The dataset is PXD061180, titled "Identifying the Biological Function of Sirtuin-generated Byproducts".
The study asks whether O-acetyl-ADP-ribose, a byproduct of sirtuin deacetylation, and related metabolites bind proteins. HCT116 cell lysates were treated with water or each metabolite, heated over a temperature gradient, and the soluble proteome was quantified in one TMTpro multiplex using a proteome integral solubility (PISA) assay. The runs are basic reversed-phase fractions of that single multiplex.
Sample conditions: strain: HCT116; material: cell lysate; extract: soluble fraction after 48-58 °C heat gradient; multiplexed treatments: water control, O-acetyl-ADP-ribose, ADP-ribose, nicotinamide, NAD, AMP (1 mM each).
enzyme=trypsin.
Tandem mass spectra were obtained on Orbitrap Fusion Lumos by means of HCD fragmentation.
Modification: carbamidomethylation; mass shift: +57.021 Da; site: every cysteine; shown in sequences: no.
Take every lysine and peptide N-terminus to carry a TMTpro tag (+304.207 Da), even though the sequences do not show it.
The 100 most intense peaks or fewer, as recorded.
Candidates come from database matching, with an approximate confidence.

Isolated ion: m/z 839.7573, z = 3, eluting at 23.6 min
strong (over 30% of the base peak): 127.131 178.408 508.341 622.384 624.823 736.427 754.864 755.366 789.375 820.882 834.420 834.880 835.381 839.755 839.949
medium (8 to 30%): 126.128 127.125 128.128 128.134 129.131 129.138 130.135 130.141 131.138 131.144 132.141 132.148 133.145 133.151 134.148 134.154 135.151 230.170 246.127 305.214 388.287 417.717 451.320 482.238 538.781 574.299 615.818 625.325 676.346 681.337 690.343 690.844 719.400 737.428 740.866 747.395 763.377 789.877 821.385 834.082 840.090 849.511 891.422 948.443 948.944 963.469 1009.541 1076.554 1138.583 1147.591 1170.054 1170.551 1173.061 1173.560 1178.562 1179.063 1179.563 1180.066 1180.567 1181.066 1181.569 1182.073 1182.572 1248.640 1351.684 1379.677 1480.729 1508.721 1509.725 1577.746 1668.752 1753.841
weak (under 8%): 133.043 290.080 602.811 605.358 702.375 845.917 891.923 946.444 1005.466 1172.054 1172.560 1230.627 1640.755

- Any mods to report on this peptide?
  No, none to report.

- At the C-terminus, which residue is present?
  Residue: lysine (K).

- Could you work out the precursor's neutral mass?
  With 1.00728 as the proton mass, (m/z − 1.00728) × 3 = 2516.250 Da.

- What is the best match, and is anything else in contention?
  EREDEIATMECINNGK
Conf.: high
Lower-ranked matches: REEDEIATMECINNGK (very low)

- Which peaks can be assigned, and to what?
  * 126.128 = tag reporter
* 127.125 = tag reporter
* 127.131 = tag reporter
* 128.128 = tag reporter
* 128.134 = tag reporter
* 129.131 = tag reporter
* 129.138 = tag reporter
* 130.135 = tag reporter
* 130.141 = tag reporter
* 131.138 = tag reporter
* 131.144 = tag reporter
* 132.141 = tag reporter
* 132.148 = tag reporter
* 133.043 = imm(C(cam))
* 133.145 = tag reporter
* 133.151 = tag reporter
* 134.148 = tag reporter
* 134.154 = tag reporter
* 135.151 = tag reporter
* 290.080 = internal EC
* 305.214 = whole tag
* 417.717 = b4²⁺
* 451.320 = y1
* 482.238 = b5²⁺
* 508.341 = y2
* 538.781 = b6²⁺
* 574.299 = b7²⁺
* 605.358 = y3-NH3
* 615.818 = b8-H2O²⁺
* 622.384 = y3
* 624.823 = b8²⁺
* 625.325 = b8²⁺ 13C
* 681.337 = b9-H2O²⁺
* 690.343 = b9²⁺
* 690.844 = b9²⁺ 13C
* 702.375 = b3-NH3
* 719.400 = b3
* 736.427 = y4
* 737.428 = y4 13C
* 754.864 = b10²⁺
* 755.366 = b10²⁺ 13C
* 834.082 = prec-NH3³⁺
* 834.420 = prec-NH3³⁺ 13C
* 834.880 = b11²⁺
* 835.381 = b11²⁺ 13C
* 839.755 = prec³⁺
* 840.090 = prec³⁺ 13C
* 849.511 = y5
* 891.422 = b12²⁺
* 891.923 = b12²⁺ 13C
* 946.444 = b5-NH3
* 948.443 = b13²⁺
* 948.944 = b13²⁺ 13C
* 963.469 = b5
* 1005.466 = b14²⁺
* 1009.541 = y6
* 1076.554 = b6
* 1138.583 = y7
* 1147.591 = b7
* 1230.627 = b8-H2O
* 1248.640 = b8
* 1351.684 = a9
* 1379.677 = b9
* 1480.729 = a10
* 1508.721 = b10
* 1509.725 = b10 13C
* 1640.755 = a11
* 1668.752 = b11

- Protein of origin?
  4-trimethylaminobutyraldehyde dehydrogenase (ALDH9A1, P49189), residues 86 to 101.

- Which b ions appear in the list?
  b3, b4, b5, b6, b7, b8, b9, b10, b11, b12, b13 and b14.